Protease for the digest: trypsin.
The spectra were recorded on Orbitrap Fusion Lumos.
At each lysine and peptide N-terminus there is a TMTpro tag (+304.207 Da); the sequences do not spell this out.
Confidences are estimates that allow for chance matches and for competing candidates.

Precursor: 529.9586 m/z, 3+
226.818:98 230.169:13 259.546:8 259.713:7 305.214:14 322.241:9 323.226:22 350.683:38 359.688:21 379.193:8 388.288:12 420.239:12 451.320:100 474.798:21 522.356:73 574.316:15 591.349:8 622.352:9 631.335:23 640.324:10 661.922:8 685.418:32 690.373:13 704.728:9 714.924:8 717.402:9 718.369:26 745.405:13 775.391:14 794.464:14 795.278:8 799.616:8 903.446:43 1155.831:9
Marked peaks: 451.32: y1 +K; 522.36: y2 +A; 685.42: y3 +Y; 574.32: b3 +Q(-nh3)TG; 631.34: b4 +G; 718.37: b5 +S; 775.39: b6 +G; 903.45: b7 +Q; 690.37: a5; 305.21: whole tag
Possible identities: {"Q(-nh3)TGGSGQYAK": 0.70}
Precursor neutral mass: 1586.854 Da